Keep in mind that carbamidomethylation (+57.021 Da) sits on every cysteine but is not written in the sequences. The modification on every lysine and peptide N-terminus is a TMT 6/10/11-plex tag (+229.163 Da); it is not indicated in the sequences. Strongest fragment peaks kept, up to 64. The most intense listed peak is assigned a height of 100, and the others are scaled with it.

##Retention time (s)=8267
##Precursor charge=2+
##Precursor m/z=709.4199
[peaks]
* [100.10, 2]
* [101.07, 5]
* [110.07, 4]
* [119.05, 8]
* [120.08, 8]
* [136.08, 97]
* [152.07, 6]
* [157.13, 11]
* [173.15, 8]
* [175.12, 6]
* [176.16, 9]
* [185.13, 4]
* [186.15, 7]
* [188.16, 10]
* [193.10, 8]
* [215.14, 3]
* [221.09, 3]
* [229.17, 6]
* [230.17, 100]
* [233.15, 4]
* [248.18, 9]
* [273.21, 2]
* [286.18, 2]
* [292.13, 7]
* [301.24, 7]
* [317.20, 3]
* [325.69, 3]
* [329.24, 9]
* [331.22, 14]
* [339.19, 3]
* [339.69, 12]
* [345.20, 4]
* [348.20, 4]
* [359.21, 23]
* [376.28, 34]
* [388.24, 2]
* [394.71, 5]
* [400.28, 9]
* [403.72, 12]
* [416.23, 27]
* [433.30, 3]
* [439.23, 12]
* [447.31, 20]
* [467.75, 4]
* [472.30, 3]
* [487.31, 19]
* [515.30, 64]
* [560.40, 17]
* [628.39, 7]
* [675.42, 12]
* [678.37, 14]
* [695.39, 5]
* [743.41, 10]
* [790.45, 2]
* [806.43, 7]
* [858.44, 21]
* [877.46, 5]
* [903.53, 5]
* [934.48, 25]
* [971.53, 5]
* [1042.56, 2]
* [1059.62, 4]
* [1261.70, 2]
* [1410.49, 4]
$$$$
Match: EGVLDDIAK [99%]
PTMs: only the fixed ones | Molecular formula: C57[13C]8H110N12[15N]2O20 | Calculated mass: 1416.8230 Da | Error: +1.6 ppm | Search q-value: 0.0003 | Residues whose order the peaks leave open: none
Annotated peaks:
- 230.17: intact tag
- 515.30: b3
- 376.28: y1
- 416.23: b2
- 359.21: b1
- 858.44: b6
- 447.31: y2
- 487.31: a3
- 560.40: y3
- 331.22: a1
- 675.42: y4
- 743.41: b5
- 628.39: b4
- 903.53: y6
- 971.53: b7
- 1059.62: y8
- 388.24: a2
- 790.45: y5
- 1042.56: b8

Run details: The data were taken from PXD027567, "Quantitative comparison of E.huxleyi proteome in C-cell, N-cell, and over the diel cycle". Sample origin: Emiliania huxleyi. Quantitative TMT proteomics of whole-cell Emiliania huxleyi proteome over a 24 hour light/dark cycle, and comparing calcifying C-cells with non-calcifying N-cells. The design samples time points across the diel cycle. Digestion: trypsin. Mass spectrometer Q Exactive HF, fragmentation HCD.